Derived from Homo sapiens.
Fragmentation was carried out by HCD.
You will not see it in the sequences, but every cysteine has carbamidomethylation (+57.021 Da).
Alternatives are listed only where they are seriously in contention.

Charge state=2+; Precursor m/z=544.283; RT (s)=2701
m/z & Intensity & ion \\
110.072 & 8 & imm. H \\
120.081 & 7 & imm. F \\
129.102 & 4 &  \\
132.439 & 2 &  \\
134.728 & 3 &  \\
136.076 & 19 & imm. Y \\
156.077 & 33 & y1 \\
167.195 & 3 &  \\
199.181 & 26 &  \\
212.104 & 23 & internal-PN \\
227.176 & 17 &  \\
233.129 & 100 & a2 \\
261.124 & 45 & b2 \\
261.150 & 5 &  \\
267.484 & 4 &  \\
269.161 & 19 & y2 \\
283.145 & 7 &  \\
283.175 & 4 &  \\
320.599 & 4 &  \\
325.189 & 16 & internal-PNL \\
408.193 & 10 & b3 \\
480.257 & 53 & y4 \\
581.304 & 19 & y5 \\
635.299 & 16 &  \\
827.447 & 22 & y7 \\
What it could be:
- PYFVTPNLH - firm, 99%
Modified residues: none
Organism: Homo sapiens